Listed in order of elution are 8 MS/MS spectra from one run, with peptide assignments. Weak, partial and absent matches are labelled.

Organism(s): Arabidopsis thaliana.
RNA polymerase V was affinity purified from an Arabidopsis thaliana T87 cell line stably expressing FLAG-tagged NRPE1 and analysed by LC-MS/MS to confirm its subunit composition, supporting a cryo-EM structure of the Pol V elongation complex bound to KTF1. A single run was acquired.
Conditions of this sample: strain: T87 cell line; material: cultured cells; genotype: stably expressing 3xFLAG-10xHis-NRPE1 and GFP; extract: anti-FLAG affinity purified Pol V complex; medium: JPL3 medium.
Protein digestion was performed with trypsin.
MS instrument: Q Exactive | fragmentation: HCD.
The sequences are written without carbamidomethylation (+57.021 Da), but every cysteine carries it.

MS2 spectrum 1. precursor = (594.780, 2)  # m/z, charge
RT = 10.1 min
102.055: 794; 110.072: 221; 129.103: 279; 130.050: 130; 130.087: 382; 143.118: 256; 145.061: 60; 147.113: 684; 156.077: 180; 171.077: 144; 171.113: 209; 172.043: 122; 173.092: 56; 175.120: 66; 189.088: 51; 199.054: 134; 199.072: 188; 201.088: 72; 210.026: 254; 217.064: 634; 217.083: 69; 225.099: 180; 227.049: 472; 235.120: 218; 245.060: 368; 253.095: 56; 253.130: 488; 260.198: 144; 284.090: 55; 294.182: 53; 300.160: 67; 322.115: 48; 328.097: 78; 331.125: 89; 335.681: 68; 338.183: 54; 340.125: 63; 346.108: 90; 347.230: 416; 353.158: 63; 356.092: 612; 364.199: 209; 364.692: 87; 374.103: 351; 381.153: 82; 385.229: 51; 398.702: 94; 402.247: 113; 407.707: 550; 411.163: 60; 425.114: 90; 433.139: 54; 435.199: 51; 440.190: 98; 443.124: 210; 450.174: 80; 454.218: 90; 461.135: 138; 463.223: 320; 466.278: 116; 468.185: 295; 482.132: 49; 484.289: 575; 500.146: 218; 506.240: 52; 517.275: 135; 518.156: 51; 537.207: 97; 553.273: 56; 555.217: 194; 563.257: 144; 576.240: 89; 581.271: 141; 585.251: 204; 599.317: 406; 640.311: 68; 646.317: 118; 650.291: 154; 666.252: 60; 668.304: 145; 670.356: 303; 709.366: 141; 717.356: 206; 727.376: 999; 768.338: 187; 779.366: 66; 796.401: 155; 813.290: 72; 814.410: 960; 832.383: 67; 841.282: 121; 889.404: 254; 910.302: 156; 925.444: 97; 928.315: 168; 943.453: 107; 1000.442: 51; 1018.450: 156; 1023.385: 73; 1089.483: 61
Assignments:
- 102.055: imm(E)
- 143.118: a2
- 171.113: b2
- 175.120: y1
- 300.160: b3
- 402.247: y3
- 517.275: y4
- 646.317: y5
- 717.356: y6
- 832.383: y7
- 889.404: y8
- 1000.442: y9-H2O
- 1018.450: y9
- 1089.483: y10
Suggested sequence: VAEGDAEDINR, probability 90%
Intensity explained: 13%; Termini: one end was not made by the enzyme

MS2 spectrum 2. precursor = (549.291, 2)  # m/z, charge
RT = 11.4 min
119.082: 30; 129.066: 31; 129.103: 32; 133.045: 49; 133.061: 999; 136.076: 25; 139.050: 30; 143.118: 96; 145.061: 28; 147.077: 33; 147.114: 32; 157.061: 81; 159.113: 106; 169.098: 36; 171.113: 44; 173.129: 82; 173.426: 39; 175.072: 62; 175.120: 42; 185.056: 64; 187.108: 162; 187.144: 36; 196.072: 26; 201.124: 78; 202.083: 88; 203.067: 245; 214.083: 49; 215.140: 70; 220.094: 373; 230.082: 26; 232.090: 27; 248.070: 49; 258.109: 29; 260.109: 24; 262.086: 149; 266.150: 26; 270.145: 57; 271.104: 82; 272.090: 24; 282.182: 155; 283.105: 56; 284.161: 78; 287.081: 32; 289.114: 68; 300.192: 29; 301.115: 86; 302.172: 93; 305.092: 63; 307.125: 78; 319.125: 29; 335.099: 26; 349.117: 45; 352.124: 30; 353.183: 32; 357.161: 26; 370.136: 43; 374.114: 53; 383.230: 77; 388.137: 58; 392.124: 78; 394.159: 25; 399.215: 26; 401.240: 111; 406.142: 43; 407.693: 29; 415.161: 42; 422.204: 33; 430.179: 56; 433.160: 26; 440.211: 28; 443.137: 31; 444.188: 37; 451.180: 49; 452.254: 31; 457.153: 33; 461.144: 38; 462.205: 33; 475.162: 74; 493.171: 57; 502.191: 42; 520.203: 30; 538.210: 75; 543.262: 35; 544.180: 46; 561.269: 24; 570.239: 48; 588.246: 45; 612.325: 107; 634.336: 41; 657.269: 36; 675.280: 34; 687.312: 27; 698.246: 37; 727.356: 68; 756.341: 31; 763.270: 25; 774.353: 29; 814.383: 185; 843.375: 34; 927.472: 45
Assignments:
- 143.118: a2
- 171.113: b2
- 175.120: y1
- 399.215: y3
- 407.693: y8²⁺
- 612.325: y6
- 727.356: y7
- 814.383: y8
- 927.472: y9
Suggested sequence: GLLSDGGVHSR, probability 75%; else other, probability 25%

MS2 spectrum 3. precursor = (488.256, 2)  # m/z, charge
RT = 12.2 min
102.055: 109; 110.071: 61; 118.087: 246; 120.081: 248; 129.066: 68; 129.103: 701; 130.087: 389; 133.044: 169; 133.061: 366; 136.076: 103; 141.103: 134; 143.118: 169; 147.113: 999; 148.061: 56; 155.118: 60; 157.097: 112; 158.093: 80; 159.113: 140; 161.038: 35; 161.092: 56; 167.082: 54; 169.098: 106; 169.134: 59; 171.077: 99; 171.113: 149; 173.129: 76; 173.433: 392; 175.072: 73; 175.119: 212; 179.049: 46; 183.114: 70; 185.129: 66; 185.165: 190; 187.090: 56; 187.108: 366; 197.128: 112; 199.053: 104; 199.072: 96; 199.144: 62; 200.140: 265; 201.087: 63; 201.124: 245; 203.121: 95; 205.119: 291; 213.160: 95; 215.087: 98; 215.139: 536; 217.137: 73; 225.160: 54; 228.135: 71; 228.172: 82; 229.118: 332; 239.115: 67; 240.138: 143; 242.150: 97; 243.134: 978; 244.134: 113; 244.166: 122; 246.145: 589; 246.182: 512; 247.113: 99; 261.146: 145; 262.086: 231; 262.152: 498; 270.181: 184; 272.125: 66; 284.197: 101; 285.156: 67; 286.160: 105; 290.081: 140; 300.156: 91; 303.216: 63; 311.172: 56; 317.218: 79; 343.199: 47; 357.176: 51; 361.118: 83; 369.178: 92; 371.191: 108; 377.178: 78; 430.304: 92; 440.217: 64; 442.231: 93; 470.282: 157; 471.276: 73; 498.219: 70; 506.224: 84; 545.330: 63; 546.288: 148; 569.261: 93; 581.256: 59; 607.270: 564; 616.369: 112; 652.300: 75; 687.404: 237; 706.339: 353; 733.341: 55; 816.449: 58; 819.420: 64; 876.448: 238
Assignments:
- 102.055: imm(E)
- 129.103: a2
- 157.097: b2
- 158.093: y1-NH3
- 175.119: y1
- 262.152: y2
- 270.181: b3
- 377.178: y3
- 506.224: y4
- 607.270: y5
- 706.339: y6
- 819.420: y7
- 876.448: y8
Suggested sequence: VGLVTEDSR, probability 90%
Intensity explained: 20%

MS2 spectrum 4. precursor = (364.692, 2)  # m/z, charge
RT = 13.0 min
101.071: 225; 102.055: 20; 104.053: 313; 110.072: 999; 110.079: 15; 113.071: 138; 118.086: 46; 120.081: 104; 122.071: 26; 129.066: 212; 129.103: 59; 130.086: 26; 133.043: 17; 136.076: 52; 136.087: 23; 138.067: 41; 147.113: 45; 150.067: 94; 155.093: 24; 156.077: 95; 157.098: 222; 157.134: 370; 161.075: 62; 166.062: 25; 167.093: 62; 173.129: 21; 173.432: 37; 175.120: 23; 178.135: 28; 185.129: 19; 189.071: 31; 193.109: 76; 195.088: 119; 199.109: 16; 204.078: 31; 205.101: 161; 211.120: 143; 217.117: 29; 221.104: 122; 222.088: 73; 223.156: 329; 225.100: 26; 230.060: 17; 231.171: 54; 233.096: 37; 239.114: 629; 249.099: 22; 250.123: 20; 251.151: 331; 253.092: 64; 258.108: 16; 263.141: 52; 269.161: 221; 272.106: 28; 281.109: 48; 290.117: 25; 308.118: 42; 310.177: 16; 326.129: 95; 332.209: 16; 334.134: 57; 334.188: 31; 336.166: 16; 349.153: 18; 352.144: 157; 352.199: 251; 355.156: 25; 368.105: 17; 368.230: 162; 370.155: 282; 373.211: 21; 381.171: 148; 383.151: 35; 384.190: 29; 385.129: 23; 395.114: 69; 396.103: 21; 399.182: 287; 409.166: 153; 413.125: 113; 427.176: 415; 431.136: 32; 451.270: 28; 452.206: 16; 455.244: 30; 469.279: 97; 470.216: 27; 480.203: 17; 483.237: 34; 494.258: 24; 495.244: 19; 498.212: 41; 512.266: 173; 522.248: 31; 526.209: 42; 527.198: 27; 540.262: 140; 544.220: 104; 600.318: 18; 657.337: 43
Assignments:
- 101.071: a2
- 104.053: imm(M)
- 110.072: imm(H)
- 118.086: y1
- 129.066: b2
- 231.171: y2
- 272.106: internal-GMT-H2O
- 290.117: internal-GMT
- 334.188: internal-THI-H2O
- 352.144: internal-MTH-H2O
- 352.199: internal-THI
- 368.230: y3
- 370.155: internal-MTH
- 427.176: internal-GMTH
- 451.270: y4-H2O
- 469.279: y4
- 470.216: a5
- 480.203: b5-H2O
- 483.237: internal-MTHI
- 498.212: b5
- 600.318: y5
- 657.337: y6
Suggested sequence: AGMTHIV, probability 90%
Intensity explained: 36%; Termini: one end was not made by the enzyme

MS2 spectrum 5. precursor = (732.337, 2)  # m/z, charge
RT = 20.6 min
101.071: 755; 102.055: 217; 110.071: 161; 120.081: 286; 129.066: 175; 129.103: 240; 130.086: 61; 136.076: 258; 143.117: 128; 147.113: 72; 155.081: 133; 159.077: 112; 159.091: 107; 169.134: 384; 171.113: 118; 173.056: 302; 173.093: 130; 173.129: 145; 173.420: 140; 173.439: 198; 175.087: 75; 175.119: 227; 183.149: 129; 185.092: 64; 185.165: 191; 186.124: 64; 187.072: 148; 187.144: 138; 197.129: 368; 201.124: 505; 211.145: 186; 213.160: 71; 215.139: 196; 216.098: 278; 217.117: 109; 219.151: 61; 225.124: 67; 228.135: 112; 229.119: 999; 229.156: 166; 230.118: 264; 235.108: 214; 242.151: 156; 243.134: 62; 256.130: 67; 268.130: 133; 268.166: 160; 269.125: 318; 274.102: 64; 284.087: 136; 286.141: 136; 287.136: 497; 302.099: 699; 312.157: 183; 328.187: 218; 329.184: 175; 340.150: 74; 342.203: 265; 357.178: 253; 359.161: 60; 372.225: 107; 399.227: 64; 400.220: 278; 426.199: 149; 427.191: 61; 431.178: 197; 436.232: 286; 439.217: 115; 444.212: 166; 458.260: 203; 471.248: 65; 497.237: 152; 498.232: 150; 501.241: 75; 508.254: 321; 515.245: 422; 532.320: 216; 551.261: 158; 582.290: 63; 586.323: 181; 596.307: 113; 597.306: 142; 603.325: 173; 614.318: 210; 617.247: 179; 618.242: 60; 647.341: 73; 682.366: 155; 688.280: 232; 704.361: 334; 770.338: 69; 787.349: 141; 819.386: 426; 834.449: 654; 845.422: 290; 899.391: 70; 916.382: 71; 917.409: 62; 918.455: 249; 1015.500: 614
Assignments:
- 101.071: imm(Q)
- 102.055: imm(E)
- 120.081: imm(F)
- 129.103: y1-H2O
- 130.086: y1-NH3
- 147.113: y1
- 173.056: b2
- 229.156: y2-NH3
- 274.102: a3
- 284.087: b3-H2O
- 302.099: b3
- 458.260: y4-NH3
- 508.254: y10²⁺
- 647.341: y6
- 704.361: y7
- 819.386: y8
- 918.455: y9
- 1015.500: y10
Suggested sequence: DGEFPVDGN(+0.98)GTQVK, probability 98%
Intensity explained: 26%

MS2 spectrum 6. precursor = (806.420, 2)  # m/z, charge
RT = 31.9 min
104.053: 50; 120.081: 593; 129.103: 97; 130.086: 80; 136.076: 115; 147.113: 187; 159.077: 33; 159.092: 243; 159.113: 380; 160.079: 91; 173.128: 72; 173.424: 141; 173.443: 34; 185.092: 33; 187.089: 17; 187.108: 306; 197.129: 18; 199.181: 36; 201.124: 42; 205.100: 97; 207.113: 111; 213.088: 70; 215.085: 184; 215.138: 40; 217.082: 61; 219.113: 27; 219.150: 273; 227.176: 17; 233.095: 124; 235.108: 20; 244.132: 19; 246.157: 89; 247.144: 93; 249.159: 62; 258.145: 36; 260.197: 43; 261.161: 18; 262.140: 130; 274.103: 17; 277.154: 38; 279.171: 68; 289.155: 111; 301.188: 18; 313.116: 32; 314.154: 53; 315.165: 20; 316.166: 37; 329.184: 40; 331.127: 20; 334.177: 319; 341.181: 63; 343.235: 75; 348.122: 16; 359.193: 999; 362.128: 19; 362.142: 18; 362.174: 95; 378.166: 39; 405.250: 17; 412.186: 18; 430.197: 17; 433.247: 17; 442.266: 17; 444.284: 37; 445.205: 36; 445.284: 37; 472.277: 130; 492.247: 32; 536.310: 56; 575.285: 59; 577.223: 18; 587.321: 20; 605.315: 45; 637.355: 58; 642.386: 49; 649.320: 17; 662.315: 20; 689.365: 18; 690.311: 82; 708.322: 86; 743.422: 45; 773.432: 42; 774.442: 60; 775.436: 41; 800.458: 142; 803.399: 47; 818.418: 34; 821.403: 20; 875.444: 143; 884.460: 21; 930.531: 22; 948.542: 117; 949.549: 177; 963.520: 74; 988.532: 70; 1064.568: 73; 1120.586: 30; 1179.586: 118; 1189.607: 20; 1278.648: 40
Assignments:
- 120.081: imm(F)
- 129.103: y1-H2O
- 130.086: y1-NH3
- 136.076: imm(Y)
- 147.113: y1
- 159.077: internal-GT
- 159.113: a2
- 185.092: internal-PD-CO
- 187.108: b2
- 199.181: internal-LI-CO
- 213.088: internal-PD
- 217.082: internal-DT
- 219.150: internal-VF-CO
- 227.176: internal-LI
- 244.132: y2-H2O
- 247.144: internal-VF
- 262.140: y2
- 316.166: b3-H2O
- 329.184: internal-GTGL
- 334.177: b3
- 341.181: y3-H2O
- 359.193: y3
- 362.174: internal-FVD
- 405.250: a4
- 433.247: b4
- 472.277: y4
- 642.386: y6
- 649.320: b6
- 743.422: y7
- 800.458: y8
- 963.520: y9
- 1064.568: y10
- 1179.586: y11
- 1278.648: y12
Suggested sequence: SVFVDTYGTGLIPDK, probability 99%
Intensity explained: 57%; Termini: one end was not made by the enzyme

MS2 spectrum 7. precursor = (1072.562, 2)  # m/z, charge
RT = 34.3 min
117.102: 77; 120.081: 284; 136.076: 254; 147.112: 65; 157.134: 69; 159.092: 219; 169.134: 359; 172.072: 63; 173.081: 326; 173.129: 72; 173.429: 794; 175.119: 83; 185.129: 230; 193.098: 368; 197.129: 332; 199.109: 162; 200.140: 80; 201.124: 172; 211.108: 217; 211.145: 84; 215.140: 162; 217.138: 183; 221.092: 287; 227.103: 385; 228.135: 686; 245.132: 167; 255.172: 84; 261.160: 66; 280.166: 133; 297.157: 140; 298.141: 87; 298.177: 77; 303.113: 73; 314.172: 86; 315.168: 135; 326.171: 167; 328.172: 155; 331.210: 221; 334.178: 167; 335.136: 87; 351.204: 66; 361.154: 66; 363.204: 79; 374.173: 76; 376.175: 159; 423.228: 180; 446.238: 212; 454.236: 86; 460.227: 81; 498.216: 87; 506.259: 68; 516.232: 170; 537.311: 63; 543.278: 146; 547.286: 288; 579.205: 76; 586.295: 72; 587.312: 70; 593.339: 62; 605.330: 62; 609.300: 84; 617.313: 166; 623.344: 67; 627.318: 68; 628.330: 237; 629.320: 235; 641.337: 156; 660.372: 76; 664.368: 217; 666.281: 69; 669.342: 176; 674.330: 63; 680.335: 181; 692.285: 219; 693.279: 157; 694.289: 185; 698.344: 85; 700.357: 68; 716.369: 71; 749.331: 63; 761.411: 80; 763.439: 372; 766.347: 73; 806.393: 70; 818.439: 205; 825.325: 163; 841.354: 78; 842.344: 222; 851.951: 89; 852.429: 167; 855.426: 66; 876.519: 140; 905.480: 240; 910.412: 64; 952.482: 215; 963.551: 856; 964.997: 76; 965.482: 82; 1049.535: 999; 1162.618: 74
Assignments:
- 120.081: imm(F)
- 136.076: imm(Y)
- 147.112: y1
- 157.134: a2
- 185.129: b2
- 314.172: b3
- 423.228: y3
- 586.295: y4
- 641.337: b6
- 855.426: y7
- 952.482: y8
- 1049.535: y9
- 1162.618: y10
Suggested sequence: IAEPVMGAGGVIPPPATYFEK, probability 99%
Intensity explained: 16%; Termini: one end was not made by the enzyme

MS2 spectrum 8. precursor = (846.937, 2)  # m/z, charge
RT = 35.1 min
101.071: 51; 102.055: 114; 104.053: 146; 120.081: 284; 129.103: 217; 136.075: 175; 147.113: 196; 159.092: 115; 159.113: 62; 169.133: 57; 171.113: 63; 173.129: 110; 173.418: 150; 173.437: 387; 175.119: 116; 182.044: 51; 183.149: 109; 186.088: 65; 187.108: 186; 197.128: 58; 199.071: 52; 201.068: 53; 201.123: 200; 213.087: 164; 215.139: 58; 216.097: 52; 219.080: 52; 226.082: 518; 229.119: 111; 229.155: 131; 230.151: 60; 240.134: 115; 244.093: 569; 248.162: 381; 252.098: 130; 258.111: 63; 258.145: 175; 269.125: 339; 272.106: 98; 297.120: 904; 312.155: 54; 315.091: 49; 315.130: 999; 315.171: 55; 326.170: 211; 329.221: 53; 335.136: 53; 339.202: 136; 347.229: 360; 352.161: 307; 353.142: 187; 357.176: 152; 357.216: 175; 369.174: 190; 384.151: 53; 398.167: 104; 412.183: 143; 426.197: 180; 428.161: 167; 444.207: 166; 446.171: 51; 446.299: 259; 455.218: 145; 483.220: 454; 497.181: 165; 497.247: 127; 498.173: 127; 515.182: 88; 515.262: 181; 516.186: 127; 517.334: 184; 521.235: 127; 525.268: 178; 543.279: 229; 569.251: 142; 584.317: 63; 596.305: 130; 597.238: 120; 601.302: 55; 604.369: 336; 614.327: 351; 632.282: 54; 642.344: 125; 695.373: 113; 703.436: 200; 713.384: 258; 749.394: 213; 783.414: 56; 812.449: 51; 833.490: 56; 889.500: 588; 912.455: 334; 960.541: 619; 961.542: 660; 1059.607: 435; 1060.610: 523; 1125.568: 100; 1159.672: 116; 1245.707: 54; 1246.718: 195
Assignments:
- 102.055: a1
- 104.053: imm(M)
- 129.103: y1-H2O
- 147.113: y1
- 216.097: a2
- 226.082: b2-H2O
- 230.151: y2-H2O
- 240.134: internal-VSA-H2O
- 244.093: b2
- 248.162: y2
- 258.111: internal-AGE
- 258.145: internal-VSA
- 297.120: b3-H2O
- 315.130: b3
- 329.221: y3-H2O
- 347.229: y3
- 357.176: internal-VAGE
- 357.216: internal-SVVA
- 428.161: b4-H2O
- 446.171: b4
- 446.299: y4
- 517.334: y5
- 604.369: y6
- 703.436: y7
- 889.500: y9
- 960.541: y10
- 961.542: y10+i
- 1059.607: y11
- 1060.610: y11+i
- 1245.707: y13
- 1246.718: y13+i
Suggested sequence: ENAMSVVAGEVSAVVTK selected as M+2, probability 90%
Intensity explained: 50%